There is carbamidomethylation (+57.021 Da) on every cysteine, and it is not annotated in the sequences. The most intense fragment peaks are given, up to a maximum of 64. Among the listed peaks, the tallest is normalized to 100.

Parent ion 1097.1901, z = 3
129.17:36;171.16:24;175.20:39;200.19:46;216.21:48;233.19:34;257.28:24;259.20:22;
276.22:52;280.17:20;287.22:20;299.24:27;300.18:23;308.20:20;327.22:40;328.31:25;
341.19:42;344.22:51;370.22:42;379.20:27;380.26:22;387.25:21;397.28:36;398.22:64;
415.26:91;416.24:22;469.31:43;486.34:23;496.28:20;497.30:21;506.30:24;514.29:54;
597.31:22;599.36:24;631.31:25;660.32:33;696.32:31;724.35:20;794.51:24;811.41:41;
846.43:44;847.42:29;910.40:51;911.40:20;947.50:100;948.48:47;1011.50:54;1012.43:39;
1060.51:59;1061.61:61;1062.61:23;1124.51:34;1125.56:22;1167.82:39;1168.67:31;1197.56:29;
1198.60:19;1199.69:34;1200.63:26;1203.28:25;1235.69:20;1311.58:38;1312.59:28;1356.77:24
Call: SGAQAVCFAPDKQQVDVINHLTGEAM(+15.99)TETR (99%)
Modifications: oxidation on M26
Formula: C137H221N41O49S2
Monoisotopic mass: 3288.5503 Da
Intensity explained: 42%
Bond coverage: 13 of 29
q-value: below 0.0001
Protein: Glyoxalase ElbB (elbB, P0ABU5)
Residues: 32-61
Organism: Escherichia coli
Order not fixed by the main ion series: S1-A3, C7-A9, P10-N19, G23-E24, A25-M26, T27-E28
Assigned peaks:
ion	m/z
y1	175.20
b3	216.21
y2-NH3	259.20
y2	276.22
y5++ or b4-NH3	327.22
b4	344.22
y3-H2O or a5	387.25
b5-H2O	397.28
b5-NH3	398.22
b5	415.26
b5 isotope	416.24
a6	486.34
b6-H2O	496.28
b6-NH3	497.30
y4	506.30
b6	514.29
y11++	631.31
y6	724.35
y8	910.40
y8 isotope	911.40
y9	1011.50
y9 isotope	1012.43
y10	1124.51
y10 isotope	1125.56
y21++	1199.69

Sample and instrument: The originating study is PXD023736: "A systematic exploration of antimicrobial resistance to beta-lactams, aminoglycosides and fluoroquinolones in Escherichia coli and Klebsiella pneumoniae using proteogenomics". Organism(s): Escherichia coli. The sample: material: cell pellet; medium: Mueller-Hinton II broth; time: overnight culture. Digestion protease: trypsin. Acquisition details: instrument Orbitrap Fusion Lumos, fragmentation HCD. Expect fragment mass errors of up to 0.5 m/z.